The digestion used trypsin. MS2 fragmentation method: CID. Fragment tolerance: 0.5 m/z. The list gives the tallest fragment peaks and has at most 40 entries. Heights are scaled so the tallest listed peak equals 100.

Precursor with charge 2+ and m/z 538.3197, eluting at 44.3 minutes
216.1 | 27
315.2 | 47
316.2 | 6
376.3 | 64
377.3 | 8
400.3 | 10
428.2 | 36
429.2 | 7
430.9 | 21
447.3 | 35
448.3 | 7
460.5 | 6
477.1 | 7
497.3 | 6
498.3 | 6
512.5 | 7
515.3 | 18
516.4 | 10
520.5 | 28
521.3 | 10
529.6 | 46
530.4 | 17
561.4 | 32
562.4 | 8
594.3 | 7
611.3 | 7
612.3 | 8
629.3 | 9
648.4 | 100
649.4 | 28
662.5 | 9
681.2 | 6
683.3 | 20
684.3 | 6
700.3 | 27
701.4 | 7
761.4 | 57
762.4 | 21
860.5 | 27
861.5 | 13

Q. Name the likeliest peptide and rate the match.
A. SQVISNAK[TMT6plex] - 99%

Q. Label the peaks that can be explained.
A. 216.1 b2, 315.2 b3, 376.3 y1, 377.3 y1+i, 400.3 a4, 428.2 b4, 429.2 b4+i, 430.9 y6^2, 447.3 y2, 448.3 y2+i, 497.3 b5-H2O, 515.3 b5, 529.6 precursor-H2O^2, 561.4 y3, 562.4 y3+i, 611.3 b6-H2O, 612.3 b6-NH3, 629.3 b6, 648.4 y4, 649.4 y4+i, 683.3 b7-NH3, 684.3 b7-NH3+i, 700.3 b7, 701.4 b7+i, 761.4 y5, 762.4 y5+i, 860.5 y6, 861.5 y6+i

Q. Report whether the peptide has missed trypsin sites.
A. None.

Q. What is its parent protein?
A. Heat shock 70 kDa protein 4 (HSPA4, P34932), residues 54 to 61.

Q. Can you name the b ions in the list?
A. b2, b3, b4, b5, b6 and b7.

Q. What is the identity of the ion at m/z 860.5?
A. That's y6 at m/z 860.5, in other words the last 6 residues (VISNAK), charge 1+.